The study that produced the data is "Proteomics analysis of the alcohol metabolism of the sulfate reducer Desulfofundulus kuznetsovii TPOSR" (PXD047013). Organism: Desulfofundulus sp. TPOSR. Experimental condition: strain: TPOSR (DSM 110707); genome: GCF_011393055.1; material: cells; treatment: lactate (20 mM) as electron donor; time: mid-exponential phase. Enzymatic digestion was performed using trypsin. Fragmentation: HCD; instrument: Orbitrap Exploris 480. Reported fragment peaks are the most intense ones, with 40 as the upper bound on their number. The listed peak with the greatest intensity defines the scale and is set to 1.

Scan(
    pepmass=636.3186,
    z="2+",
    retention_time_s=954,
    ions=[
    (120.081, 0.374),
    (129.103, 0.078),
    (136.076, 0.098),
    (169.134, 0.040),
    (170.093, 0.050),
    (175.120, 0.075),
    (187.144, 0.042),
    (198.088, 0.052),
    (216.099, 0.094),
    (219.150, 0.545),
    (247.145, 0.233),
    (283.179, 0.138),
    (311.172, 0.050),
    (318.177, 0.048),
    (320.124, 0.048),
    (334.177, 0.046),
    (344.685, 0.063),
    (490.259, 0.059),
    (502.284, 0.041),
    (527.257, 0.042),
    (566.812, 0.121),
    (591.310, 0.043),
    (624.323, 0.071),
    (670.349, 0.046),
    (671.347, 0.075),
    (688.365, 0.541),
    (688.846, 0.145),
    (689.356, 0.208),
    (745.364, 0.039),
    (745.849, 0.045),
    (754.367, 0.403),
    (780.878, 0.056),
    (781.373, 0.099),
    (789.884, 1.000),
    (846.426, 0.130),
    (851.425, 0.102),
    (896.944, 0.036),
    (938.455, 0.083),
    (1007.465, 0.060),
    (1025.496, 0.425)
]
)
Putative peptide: FVSSYPTTANGK (very strong, 99%)
Modified residues: none
Chemical formula: C57H86N14O19
Matched intensity: 49%
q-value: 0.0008
Source protein: Fatty-acyl-CoA synthase (SAMN02745219_01463, A0A1M6FGX7)
Residues whose order the peaks leave open: F1-V2, T8-A9, N10-K12
Peaks accounted for: immonium F (120.081), y(1)-H2O+ (129.103), immonium Y (136.076), a(2)+ (219.150), b(2)+ (247.145), y(3)+ (318.177), b(3)+ (334.177), y(7)++ (344.685), y(5)+ (490.259), y(6)+ (591.310), y(7)-H2O+ (670.349), y(7)-NH3+ (671.347), y(7)+ (688.365), y(8)+ (851.425), y(9)+ (938.455), y(10)-H2O+ (1007.465), y(10)+ (1025.496)